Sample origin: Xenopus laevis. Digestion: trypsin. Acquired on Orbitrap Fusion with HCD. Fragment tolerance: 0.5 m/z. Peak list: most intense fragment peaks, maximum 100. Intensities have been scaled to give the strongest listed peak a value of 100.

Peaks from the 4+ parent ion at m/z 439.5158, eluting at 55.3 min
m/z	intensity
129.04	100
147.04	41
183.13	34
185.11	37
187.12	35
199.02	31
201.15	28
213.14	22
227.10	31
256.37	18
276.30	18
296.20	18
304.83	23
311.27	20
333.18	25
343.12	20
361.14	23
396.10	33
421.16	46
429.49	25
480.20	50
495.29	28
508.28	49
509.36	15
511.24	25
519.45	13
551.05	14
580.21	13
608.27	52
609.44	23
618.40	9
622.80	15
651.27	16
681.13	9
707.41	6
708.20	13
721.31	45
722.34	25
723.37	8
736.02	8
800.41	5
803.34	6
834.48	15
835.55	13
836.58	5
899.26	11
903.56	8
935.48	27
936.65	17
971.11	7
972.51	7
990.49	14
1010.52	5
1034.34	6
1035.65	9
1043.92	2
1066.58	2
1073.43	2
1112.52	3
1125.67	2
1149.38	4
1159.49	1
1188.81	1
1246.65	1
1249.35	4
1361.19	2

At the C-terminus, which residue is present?
That is lysine (K).

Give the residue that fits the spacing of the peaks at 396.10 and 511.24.
The observed gap, 115.14, agrees with the residue mass of aspartate (D), 115.03.

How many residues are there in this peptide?
16 residues long.

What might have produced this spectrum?
LGKPDPIVTIIFKGEK [0.99]

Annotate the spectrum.
129.04  y(1)-H2O
147.04  y(1)
199.02  b(4)^2+
256.37  b(5)^2+
304.83  b(6)^2+ or y(5)^2+
333.18  y(3)
361.14  b(7)^2+ or y(6)^2+
396.10  b(4)
511.24  b(5)
608.27  y(5) or b(6)
622.80  y(11)^2+
721.31  y(6) or b(7)
803.34  b(8)-NH3
834.48  y(7)
935.48  y(8)
936.65  y(8) 13C

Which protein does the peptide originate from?
Myoferlin isoform X1 (myof.L, A0A8J0T9Y7), residues 17 to 32 (shared; other genes: 2).

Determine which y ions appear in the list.
y1, y3, y7, y8 and y11.

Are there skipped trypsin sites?
1, namely after K13.